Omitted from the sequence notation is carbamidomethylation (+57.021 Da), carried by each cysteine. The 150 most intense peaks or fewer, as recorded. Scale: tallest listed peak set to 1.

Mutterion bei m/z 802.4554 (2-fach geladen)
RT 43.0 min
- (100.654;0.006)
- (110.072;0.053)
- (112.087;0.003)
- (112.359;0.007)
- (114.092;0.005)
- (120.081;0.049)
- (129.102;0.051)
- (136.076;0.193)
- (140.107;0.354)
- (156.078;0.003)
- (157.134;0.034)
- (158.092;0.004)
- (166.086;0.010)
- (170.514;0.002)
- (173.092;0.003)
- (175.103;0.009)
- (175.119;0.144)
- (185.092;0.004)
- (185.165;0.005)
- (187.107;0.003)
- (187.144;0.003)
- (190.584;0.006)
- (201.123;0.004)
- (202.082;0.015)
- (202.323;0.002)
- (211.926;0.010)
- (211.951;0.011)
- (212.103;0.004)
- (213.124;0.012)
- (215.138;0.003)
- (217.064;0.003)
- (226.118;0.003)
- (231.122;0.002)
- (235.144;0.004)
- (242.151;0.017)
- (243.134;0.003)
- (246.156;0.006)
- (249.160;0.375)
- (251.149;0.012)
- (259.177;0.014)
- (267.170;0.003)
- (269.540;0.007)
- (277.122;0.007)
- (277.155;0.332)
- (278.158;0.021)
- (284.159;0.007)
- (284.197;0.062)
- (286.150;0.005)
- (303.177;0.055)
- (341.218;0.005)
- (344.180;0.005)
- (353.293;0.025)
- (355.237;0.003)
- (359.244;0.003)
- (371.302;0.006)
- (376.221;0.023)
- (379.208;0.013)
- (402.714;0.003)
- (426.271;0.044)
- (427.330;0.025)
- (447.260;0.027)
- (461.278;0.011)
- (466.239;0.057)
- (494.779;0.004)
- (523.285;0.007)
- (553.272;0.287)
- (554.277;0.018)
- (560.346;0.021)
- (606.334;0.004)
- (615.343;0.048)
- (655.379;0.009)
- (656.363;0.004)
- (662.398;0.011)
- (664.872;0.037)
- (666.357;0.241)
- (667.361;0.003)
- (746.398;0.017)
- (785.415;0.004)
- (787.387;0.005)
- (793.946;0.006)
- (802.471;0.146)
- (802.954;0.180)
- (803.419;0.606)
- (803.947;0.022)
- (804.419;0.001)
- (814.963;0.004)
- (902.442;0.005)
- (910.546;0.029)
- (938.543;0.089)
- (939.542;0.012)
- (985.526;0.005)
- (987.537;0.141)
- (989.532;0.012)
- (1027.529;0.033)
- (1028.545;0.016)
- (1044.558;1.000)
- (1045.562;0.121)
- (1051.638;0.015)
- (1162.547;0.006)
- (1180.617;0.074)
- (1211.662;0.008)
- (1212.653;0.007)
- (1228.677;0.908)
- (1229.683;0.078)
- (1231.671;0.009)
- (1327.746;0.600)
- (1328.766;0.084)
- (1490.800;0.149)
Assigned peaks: y1 (175.119); y2 (303.177); y3 (466.239); y4 (553.272); y5 (666.357); y7 (987.537); y8 (1044.558); y9 (1228.677); y10 (1327.746); y11 (1490.800); b2 (277.155); b3 (376.221); b4 (560.346); b7 (938.543); b8 (1051.638); y1-NH3 (158.092); y2-NH3 (286.150); y8-NH3 (1027.529); y9-NH3 (1211.662); y9-NH3++ (606.334); y10-H2O++ (655.379); a2 (249.160); a7 (910.546); internal LS (201.123); internal K[Propionyl]G (242.151); internal HL (251.149); internal VK[Propionyl] (284.197); internal VK[Propionyl]G (341.218); internal GK[Propionyl]H (379.208); internal K[Propionyl]GK[Propionyl] (426.271); internal YVK[Propionyl] (447.260); immonium H (110.072); immonium R-NH3 (112.087); immonium Y (136.076); b2 isotope (278.158); y4 isotope (554.277); y5 isotope (667.361); b7 isotope (939.542); y8 isotope (1045.562); y9 isotope (1229.683)
Peptide: LYVK[Propionyl]GK[Propionyl]HLSYQR
Certainty: 0.90
Alternatives: none found
Modified residues: propionylation on K4 and propionylation on K6 | Mass error: +5.0 ppm | Cleavages seen: 10 of 11 | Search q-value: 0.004 | Neutral mass: 1602.896 Da | Order taken from the database: K6-H7

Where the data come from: The biological source of the sample is Saccharomyces cerevisiae. Histones extracted with acidified ethanol and processed by filter-aided sample preparation; peptides separated on home-made C18 column, 56-min acetonitrile gradient, Easy nLC-1000 with Q Exactive HF, data-dependent top-15 HCD. Protein cleavage by trypsin. Data were collected on Q Exactive HF.